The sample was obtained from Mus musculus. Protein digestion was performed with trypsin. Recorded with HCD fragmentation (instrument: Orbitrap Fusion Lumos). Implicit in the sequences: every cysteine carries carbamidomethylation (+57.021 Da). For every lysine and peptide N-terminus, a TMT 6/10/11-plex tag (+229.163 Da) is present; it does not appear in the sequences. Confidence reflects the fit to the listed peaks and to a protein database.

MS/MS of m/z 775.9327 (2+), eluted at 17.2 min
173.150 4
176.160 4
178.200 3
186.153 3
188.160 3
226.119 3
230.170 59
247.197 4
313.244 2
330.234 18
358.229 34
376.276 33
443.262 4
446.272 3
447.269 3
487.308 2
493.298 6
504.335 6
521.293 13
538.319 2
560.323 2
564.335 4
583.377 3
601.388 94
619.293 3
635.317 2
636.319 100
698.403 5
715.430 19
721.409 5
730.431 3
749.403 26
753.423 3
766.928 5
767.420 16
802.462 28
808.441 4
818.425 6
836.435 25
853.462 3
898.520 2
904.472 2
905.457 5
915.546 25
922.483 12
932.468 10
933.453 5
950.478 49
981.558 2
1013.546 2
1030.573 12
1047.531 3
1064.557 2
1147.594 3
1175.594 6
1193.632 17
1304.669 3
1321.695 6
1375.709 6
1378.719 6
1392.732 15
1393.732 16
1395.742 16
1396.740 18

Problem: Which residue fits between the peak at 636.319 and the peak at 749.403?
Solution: The interval measures 113.084 and matches leucine or isoleucine (L/I), residue mass 113.084.

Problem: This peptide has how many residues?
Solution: Its length is 9 residues.

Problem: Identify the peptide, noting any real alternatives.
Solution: {"QYDISNPQK": "very high"}

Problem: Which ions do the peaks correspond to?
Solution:
376.276 → y1
504.335 → y2
601.388 → y3
715.430 → y4
802.462 → y5
915.546 → y6
1030.573 → y7
1193.632 → y8
358.229 → b1
521.293 → b2
636.319 → b3
749.403 → b4
836.435 → b5
950.478 → b6
1047.531 → b7
1175.594 → b8
487.308 → y2-NH3
583.377 → y3-H2O
698.403 → y4-NH3
898.520 → y6-NH3
1013.546 → y7-NH3
619.293 → b3-NH3
818.425 → b5-H2O
932.468 → b6-H2O
933.453 → b6-NH3
330.234 → a1
493.298 → a2
721.409 → a4
808.441 → a5
922.483 → a6
1147.594 → a8
766.928 → p-H2O^2
767.420 → p-NH3^2
226.119 → PQ internal
230.170 → cleaved tag

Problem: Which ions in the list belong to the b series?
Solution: b1, b2, b3, b4, b5, b6, b7 and b8.

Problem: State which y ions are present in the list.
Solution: y1, y2, y3, y4, y5, y6, y7 and y8.

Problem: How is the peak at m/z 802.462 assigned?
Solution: m/z 802.462, ion y5, the last 5 residues (SNPQK), charge 1+.